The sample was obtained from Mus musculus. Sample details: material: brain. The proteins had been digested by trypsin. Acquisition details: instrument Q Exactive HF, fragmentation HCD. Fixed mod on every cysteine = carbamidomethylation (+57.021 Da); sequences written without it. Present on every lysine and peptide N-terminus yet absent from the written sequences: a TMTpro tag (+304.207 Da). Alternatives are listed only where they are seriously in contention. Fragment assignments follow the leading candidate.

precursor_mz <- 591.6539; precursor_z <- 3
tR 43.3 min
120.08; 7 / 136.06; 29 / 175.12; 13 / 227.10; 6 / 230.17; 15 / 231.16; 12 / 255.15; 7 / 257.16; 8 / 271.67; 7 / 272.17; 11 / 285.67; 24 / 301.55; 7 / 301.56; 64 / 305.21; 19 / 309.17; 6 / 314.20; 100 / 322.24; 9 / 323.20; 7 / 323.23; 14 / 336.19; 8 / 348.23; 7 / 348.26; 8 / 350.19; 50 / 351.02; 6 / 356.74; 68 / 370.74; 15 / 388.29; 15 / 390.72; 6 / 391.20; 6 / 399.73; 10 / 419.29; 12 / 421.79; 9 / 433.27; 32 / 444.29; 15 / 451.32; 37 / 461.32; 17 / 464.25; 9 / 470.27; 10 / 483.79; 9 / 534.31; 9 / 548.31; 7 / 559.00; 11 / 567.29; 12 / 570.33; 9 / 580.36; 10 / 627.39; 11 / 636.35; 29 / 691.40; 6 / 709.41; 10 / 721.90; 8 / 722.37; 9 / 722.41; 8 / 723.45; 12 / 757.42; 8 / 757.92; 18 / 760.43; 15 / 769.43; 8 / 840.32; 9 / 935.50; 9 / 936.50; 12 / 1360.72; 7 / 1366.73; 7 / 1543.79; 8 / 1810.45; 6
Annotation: 451.32 -> y(1) +K | 580.36 -> y(2) +E | 709.41 -> y(3) +E | 461.32 -> b(1) +R | 231.16 -> b(1)++ | 935.50 -> b(5) | 691.40 -> y(3)-H2O | 627.39 -> b(3)-H3PO4 | 314.20 -> b(3)-H3PO4++ | 370.74 -> b(4)-H3PO4++ | 483.79 -> b(6)-H3PO4++ | 548.31 -> b(7)-H3PO4++ | 559.00 -> precursor-H3PO4+++ | 305.21 -> tag ion
Peptide: RPS(ph)LPEEEK
Posterior probability: 99%
Error: +1.8 ppm; Share of listed intensity explained: 28%; Bonds covered: 5 of 8; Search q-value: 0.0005; Protein: Adhesion G protein-coupled receptor B1 (Adgrb1, Q3UHD1); Order taken from the database: P2-P5